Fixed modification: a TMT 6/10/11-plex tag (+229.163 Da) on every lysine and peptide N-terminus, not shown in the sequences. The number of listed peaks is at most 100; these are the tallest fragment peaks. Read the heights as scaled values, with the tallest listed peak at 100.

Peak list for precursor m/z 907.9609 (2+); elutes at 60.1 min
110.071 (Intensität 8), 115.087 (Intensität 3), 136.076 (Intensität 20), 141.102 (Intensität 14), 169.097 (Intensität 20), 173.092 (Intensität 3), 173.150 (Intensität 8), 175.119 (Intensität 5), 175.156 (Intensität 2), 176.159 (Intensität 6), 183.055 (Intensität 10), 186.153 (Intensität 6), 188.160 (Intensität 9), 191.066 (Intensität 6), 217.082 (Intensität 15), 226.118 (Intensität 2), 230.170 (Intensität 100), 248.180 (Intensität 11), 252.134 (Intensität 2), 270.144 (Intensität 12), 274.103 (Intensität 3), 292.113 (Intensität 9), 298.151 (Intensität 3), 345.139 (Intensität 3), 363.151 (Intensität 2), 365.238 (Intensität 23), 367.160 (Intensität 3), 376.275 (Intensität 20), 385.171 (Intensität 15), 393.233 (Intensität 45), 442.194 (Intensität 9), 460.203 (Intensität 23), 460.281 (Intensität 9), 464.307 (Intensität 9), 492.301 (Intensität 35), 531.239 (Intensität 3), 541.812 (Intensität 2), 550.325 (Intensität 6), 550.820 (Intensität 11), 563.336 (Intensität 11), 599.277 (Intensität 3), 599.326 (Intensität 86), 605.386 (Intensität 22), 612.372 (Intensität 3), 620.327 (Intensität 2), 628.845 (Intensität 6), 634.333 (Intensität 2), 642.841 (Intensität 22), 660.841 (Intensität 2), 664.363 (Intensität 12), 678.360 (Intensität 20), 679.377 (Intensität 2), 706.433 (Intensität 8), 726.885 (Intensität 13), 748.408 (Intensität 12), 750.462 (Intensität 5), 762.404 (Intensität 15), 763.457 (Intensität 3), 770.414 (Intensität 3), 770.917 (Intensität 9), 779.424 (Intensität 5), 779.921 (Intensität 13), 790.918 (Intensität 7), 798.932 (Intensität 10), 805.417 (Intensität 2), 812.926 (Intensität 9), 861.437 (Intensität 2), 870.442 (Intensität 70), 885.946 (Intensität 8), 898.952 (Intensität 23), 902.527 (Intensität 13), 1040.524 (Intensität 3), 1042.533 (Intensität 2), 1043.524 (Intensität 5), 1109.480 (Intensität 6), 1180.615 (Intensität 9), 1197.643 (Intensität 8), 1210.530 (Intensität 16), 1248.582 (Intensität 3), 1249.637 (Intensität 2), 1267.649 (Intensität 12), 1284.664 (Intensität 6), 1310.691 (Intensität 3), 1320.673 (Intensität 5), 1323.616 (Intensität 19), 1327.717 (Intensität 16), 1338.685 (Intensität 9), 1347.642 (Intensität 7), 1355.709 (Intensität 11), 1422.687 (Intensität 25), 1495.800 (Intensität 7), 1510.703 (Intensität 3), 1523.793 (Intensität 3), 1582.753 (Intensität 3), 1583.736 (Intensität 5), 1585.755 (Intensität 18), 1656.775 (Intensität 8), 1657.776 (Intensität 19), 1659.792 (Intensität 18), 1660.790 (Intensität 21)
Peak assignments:
ion	m/z
y2 +DG	191.066
y3 +T	292.113
y4 +A	363.151
y5 +P	460.203
y6 +A	531.239
y11	1109.480
y12 +T	1210.530
y13 +L	1323.616
y14 +V	1422.687
b1 +Y	393.233
b2 +V	492.301
b3 +L	605.386
b4 +T	706.433
b5 +G	763.457
b7 2+ +RY	541.812
b8 +D	1197.643
b8 2+	599.326
b9 2+ +S	642.841
b10 +A	1355.709
b10 2+	678.360
b11 2+ +P	726.885
b12 +A	1523.793
b12 2+	762.404
b13 2+ +T	812.926
b14 2+ +D	870.442
y3-H2O	274.103
y4-H2O	345.139
y5-H2O	442.194
b6-NH3	902.527
b8-NH3	1180.615
b9-NH3	1267.649
b9-NH3 2+	634.333
b10-NH3	1338.685
b14-H2O 2+	861.437
a1	365.238
a2	464.307
a10	1327.717
a12	1495.800
parent-H2O 2+	898.952
internal AP-CO	141.102
internal AP	169.097
internal AT	173.092
internal TD	217.082
internal PAT-H2O	252.134
internal PAT	270.144
internal PATD	385.171
immonium Y	136.076
whole tag	230.170
Matches: {"YVLTGRYDSAPATDG": "99%"}
Modified residues: only the fixed ones
Chemical formula: C77[13C]4H124N19[15N]O27
Theoretical neutral mass: 1813.9049 Da
Precursor error: +1.3 ppm
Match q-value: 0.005
Organism: Streptomyces avidinii
Precursor neutral mass: 1813.907 Da
Peptide ends: one end was not made by the enzyme
Residues whose order the peaks leave open: R6-Y7

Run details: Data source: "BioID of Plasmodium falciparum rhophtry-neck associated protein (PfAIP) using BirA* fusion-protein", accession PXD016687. The sample was sourced from Plasmodium falciparum. The study characterises the rhoptry protein ARO and its interacting protein AIP in Plasmodium falciparum and their role in red blood cell invasion. Proximity biotinylation (DiQ-BioID) was used: parasites expressing PfAIP-2xFKBP-GFP and a mCherry-FRB-BirA* ligase were split into rapalog-treated and untreated cultures, biotinylated proteins were enriched and compared by TMT labelling. Schizont-stage infected erythrocytes purified, lysed; streptavidin pull-down of biotinylated proteins, on-bead trypsin digestion, TMT6plex labelling and pooling; nanoLC C18 (HSS T3), Q Exactive Plus, positive DDA. Sample details: material: schizont-infected erythrocytes; genotype: PfAIP-2xFKBP-GFP with mCherry-FRB-BirA* ligase; extract: streptavidin enrichment of biotinylated proteins; method: TMT labelling, nanoLC-MS/MS Q Exactive Plus, positive DDA; mixed samples: rapalog-treated and untreated. The enzyme used for digestion was trypsin.